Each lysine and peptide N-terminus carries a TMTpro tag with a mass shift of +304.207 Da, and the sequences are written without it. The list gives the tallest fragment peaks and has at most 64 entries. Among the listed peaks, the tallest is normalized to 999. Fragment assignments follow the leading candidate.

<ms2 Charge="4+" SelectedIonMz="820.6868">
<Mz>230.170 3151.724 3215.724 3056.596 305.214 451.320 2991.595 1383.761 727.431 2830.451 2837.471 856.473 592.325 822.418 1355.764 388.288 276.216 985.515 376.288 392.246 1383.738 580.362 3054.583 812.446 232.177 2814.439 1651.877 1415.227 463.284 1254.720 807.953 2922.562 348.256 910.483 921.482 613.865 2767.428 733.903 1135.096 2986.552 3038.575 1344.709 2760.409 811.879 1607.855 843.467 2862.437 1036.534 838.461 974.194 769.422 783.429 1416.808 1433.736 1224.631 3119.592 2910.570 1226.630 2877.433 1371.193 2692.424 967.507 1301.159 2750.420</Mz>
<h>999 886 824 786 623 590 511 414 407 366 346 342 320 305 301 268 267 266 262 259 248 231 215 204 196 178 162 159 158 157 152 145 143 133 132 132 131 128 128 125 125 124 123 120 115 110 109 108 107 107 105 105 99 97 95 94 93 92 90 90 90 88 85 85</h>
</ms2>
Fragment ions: 305.214: cleaved tag | 392.246: b1+ | 451.320: y1+ | 463.284: b2+ | 580.362: y2+ | 592.325: b3+ | 727.431: y3+ | 822.418: b5+ | 838.461: y4-H2O+ | 856.473: y4+ | 967.507: y5-H2O+ | 985.515: y5+ | 1254.720: b6+ | 1344.709: y14++ | 1355.764: a7+ | 1383.761: b7+ | 1651.877: b10-CH4SO+
Best match: SAETEKEM[Oxidation]ANM[Oxidation]KEEFEK
Assignment confidence: 0.99
Molecular formula: C116[13C]28H235N25[15N]8O47S2
Calculated mass: 3278.7157 Da
Error: +0.7 ppm
Observed mass: 3278.718 Da
Residues whose order the peaks leave open: T4-E5, M8-K12

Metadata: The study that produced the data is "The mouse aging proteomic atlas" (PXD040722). The sample comes from Mus musculus. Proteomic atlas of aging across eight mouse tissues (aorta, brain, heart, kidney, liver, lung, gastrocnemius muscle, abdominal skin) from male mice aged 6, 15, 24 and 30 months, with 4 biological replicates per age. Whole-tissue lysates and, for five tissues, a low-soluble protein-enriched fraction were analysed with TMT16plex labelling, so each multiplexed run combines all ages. Peptides were produced with trypsin as the protease. What were the spectra measured on? Orbitrap Fusion Lumos.